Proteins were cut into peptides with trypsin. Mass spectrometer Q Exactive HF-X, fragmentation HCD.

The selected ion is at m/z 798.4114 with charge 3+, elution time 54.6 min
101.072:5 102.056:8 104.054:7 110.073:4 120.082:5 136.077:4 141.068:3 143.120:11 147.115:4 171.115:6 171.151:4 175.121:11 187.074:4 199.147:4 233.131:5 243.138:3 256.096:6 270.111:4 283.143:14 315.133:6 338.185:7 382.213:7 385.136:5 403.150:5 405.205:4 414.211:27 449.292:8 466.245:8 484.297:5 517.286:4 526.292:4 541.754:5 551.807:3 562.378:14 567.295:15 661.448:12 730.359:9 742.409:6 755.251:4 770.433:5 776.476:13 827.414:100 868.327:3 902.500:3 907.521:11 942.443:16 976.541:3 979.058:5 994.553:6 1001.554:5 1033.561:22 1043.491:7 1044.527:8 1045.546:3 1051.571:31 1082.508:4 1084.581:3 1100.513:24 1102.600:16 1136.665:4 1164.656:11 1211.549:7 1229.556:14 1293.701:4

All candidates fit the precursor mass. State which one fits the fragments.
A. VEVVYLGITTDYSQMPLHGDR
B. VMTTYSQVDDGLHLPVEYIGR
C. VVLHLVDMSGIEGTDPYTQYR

VVLHLVDMSGIEGTDPYTQYR, choice C.

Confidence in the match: high, 99%
Annotated peaks: 827.414 y6, 1051.571 b10, 414.211 y6(2+), 1100.513 y9, 1033.561 b10-H2O, 942.443 y7, 567.295 y4, 562.378 b5, 1229.556 y10, 776.476 b7, 661.448 b6, 143.120 internal GI-CO, 175.121 y1, 1164.656 b11, 907.521 b8, 730.359 y5, 449.292 b4, 102.056 imm(E), 466.245 y3, 1211.549 y10-H2O, 338.185 y2, 1043.491 y8, 104.054 imm(M), 171.115 internal GI, 994.553 b9, 101.072 imm(Q), 403.150 internal EGTD, 541.754 y9-H2O(2+), 1082.508 y9-H2O, 136.077 imm(Y), 1293.701 b12, 187.074 internal EG, 405.205 y6-H2O(2+), 517.286 b10-H2O(2+), 1136.665 a11, 199.147 b2, 171.151 a2, 110.073 imm(H), 526.292 b10(2+), 243.138 internal IE, 976.541 b9-H2O